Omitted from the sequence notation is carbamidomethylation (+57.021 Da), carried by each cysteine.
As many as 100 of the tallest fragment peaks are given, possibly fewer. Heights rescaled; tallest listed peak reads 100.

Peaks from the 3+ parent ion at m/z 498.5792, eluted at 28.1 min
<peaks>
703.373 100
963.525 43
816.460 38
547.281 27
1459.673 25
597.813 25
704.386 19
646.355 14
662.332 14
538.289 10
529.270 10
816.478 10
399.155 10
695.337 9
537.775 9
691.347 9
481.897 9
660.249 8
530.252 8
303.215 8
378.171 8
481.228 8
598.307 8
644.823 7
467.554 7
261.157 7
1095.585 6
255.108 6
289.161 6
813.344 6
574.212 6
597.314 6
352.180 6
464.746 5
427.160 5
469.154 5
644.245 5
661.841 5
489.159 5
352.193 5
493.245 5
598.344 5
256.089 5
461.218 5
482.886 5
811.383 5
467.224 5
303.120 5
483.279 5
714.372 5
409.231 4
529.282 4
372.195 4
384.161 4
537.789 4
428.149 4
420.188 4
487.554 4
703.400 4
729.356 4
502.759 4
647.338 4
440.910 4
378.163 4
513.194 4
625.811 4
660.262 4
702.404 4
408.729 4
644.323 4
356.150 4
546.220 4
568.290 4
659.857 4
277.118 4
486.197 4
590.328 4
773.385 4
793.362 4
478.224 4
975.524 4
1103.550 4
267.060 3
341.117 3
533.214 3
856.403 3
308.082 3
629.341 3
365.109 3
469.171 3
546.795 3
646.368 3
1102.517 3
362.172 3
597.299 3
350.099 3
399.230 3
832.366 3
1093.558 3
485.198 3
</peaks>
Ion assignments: y2 303.22 | y4 547.28 | y5 646.36 | y6 703.37 | y6(2+) 352.19 | y7 816.46 | y7(2+) 408.73 | y8 963.53 | y9(2+) 546.80 | y10(2+) 597.31 | y11(2+) 661.84 | y4-H2O 529.27 | y4-NH3 530.25 | y9-H2O(2+) 537.79 | b5-H2O 513.19 | b6-H2O 660.26
Candidate peptides:
  NGETEFIGVEDKR (0.99)
Chemical formula: C63H100N18O24
Calculated monoisotopic mass: 1492.7158 Da
Share of listed intensity explained: 37%
Bonds covered: 9 of 12
Protein match: T9SS C-terminal target domain-containing protein (D1632_17430, A0A3M7L5T4)
Protein positions: 127-139
Species: Chryseobacterium nematophagum

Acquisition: The biological source of the sample is Chryseobacterium nematophagum. Experimental condition: material: culture supernatant (secreted proteins); genotype: wild type; time: overnight culture; extract: TCA precipitation. Protein cleavage by trypsin. Instrument: timsTOF HT.